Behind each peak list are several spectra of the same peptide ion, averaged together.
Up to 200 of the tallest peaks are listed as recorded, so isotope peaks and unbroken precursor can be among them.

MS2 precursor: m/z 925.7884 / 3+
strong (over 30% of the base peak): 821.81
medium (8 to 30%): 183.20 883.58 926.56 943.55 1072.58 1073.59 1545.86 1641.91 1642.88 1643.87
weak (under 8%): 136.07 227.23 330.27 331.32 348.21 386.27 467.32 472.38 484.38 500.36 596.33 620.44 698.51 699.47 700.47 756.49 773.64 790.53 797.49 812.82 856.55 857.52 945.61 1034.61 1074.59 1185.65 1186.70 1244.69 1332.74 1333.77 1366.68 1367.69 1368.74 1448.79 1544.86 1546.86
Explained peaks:
698.51 → y6
856.55 → y8 +TG
943.55 → y9 +S
472.38 → y9^2
1072.58 → y10 +E
1185.65 → y11 +L
1332.74 → y12 +F
1544.86 → y14 +PD
1641.91 → y15 +P
821.81 → y15^2
183.20 → b2-H2O
797.49 → b8-H2O
857.52 → y8 M+1
1073.59 → y10 M+1
Match: VTALTLSEMSTPPDFLESTGGLHDTR
Certainty: 90%
PTMs: none
Chemical formula: C119H191N31O43S
Monoisotopic mass: 2774.3433 Da
Explained intensity: 52%
Order not fixed by the main ion series: V1-T11, P13-D14, T19-G20, G21-R26

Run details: The sample material stems from Zea mays. Fragmentation type: HCD. Fragments were measured at unit resolution, so match them within 0.5 m/z.